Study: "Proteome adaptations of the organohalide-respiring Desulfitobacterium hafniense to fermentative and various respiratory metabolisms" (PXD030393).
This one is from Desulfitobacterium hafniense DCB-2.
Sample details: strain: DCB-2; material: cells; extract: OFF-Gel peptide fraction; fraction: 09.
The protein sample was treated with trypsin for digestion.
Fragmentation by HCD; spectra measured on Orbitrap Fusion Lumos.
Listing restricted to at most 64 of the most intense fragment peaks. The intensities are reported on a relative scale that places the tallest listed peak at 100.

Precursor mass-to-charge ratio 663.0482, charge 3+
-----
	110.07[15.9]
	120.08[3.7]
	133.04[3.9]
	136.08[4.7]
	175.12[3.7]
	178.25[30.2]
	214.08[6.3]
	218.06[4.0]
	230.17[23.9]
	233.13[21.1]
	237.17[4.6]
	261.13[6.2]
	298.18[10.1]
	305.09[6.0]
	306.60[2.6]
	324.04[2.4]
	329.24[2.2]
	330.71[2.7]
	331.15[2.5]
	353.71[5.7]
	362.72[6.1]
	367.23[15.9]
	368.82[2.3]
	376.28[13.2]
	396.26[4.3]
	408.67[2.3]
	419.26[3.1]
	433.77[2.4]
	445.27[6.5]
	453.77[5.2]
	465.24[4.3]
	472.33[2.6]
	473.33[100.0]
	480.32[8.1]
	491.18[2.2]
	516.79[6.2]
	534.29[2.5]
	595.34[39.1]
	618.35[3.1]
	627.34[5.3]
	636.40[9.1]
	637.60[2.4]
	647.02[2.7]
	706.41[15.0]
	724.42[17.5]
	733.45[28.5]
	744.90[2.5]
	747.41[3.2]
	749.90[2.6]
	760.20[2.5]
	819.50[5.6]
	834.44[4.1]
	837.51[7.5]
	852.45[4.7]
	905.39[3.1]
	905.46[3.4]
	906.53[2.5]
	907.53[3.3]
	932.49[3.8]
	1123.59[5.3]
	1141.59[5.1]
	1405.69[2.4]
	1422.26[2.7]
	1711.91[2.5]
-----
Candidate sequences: none found
Neutral mass: 1986.123 Da